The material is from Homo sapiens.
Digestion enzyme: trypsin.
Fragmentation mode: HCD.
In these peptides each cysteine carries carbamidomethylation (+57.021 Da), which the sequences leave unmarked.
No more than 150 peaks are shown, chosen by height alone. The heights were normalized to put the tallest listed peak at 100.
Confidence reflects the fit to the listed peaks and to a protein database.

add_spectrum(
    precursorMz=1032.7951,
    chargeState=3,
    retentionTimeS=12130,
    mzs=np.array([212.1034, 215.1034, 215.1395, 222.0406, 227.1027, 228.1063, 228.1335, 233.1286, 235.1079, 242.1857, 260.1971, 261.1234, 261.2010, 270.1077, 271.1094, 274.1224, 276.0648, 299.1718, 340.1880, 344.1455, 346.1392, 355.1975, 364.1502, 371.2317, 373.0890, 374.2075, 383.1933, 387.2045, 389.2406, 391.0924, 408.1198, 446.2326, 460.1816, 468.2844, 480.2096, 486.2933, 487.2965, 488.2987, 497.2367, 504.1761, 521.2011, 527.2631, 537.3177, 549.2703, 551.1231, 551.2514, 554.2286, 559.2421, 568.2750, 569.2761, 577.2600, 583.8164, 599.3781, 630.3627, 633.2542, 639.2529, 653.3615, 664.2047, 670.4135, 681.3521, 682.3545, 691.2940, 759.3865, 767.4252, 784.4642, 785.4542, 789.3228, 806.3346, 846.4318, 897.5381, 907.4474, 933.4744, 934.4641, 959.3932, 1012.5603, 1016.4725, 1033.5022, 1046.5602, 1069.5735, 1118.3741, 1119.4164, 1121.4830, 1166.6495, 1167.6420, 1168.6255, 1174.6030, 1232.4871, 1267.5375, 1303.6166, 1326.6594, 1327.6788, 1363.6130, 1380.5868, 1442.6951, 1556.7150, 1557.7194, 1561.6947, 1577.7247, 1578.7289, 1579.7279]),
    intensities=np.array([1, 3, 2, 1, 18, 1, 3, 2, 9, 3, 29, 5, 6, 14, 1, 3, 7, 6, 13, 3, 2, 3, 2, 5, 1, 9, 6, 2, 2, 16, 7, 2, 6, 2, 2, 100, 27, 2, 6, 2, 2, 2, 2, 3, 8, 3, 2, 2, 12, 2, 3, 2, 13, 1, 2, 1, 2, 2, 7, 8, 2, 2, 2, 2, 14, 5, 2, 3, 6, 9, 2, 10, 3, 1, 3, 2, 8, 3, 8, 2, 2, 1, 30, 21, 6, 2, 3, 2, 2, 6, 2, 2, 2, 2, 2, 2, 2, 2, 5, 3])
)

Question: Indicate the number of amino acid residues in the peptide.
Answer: Its length is 28 residues.

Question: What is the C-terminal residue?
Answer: K (lysine).

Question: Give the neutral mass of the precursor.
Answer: Taking the proton mass 1.00728 off the m/z and then multiplying by 3 gives 3095.363 Da.

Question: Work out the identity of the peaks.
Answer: 260.1971 is y2 +LK | 389.2406 is y3 +E | 486.2933 is y4 +P | 599.3781 is y5 +L | 670.4135 is y6 +A | 784.4642 is y7 +N | 897.5381 is y8 +I | 1012.5603 is y9 +D | 1069.5735 is y10 +G | 1166.6495 is y11 +P | 583.8164 is y11++ | 1326.6594 is y12 +C | 1556.7150 is y14 +DD | 235.1079 is b2 +SF | 364.1502 is b3 +E | 577.2600 is b6 +GGV | 691.2940 is b7 +N | 806.3346 is b8 +D | 1267.5375 is b12 | 1380.5868 is b13 +L | 242.1857 is y2-H2O | 371.2317 is y3-H2O | 468.2844 is y4-H2O | 767.4252 is y7-NH3 | 346.1392 is b3-H2O | 460.1816 is b5-H2O | 559.2421 is b6-H2O | 549.2703 is a6 | 227.1027 is int PE | 228.1335 is int IN | 270.1077 is int PGD | 274.1224 is int CL | 276.0648 is int CD | 299.1718 is int INA | 340.1880 is int LPE | 383.1933 is int PGDI | 387.2045 is int CLL | 391.0924 is int CDD | 497.2367 is int PGDIN | 504.1761 is int LCDD | 551.1231 is int CDDC | 568.2750 is int PGDINA | 228.1063 is int PE isotope | 261.2010 is y2 isotope | 271.1094 is int PGD isotope | 487.2965 is y4 isotope | 488.2987 is y4 2nd isotope | 569.2761 is int PGDINA isotope | 1557.7194 is y14 isotope

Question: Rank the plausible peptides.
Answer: SFEGGVNDSTCLLCDDCPGDINALPELK
Confidence in the match: 99%

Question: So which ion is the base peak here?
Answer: m/z 486.2933 is identified as y4, representing the last 4 residues (PELK), charge 1+.

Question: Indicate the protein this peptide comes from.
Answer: Zinc finger E-box-binding homeobox 1 (ZEB1, P37275), residues 521 to 548.